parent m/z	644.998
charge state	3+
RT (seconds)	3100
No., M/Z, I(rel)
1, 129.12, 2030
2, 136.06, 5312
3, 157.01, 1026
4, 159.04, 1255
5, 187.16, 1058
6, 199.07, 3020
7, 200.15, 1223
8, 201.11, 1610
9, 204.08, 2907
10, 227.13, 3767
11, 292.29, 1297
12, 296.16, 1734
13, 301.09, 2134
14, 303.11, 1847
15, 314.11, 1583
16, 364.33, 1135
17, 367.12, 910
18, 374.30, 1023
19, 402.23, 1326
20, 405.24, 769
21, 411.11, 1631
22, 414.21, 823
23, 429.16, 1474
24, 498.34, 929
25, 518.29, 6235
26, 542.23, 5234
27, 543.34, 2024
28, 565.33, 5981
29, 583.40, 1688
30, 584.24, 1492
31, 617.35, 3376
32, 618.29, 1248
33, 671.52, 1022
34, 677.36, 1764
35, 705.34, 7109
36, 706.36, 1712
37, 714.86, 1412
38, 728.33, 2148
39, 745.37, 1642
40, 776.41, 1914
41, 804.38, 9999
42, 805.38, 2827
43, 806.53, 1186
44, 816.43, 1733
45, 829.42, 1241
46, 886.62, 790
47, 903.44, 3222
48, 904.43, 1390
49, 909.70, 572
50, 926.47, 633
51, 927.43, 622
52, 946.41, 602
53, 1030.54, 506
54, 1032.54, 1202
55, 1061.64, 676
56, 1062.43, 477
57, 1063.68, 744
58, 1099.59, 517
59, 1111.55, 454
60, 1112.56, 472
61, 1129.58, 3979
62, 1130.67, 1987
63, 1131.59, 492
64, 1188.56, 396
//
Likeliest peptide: HYQLYVPESAQVGSAVGK [99%]
Chemical formula: C87H133N23O27; Bonds covered: 14 of 17; From protein: Cadherin 18 (Cdh18, E9Q9Q6); Taxon: Mus musculus; Precursor neutral mass: 1931.972 Da; Order not shown by the fragments: H1-Y2, G13-S14, G17-K18
Peak identities: y1-H2O (129.12), imm(Y) (136.06), y2 (204.08), b2 (301.09), y3 (303.11), y4 (374.30), b3-H2O (411.11), b3 (429.16), y6 (518.29), b4 (542.23), b4 iso1 (543.34), y12++ (565.33), y7 (617.35), y7 iso1 (618.29), b5 (705.34), b5 iso1 (706.36), y8 (745.37), a6 (776.41), b6 (804.38), b6 iso1 (805.38), y9 (816.43), y10 (903.44), y10 iso1 (904.43), b8 (1030.54), y11 (1032.54), b9-H2O (1099.59), y12-H2O (1111.55), y12-NH3 (1112.56), y12 (1129.58), y12 iso1 (1130.67), b10 (1188.56)

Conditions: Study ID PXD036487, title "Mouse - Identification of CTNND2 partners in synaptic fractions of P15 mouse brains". The analysed material came from Mus musculus. Recorded for this sample: strain: Swiss; material: brain synaptic membrane fraction; time: postnatal day 15. The peptides come from proteins digested with trypsin. Acquisition: HCD on Orbitrap Fusion. Low-resolution MS/MS; allow 0.5 m/z on fragment masses.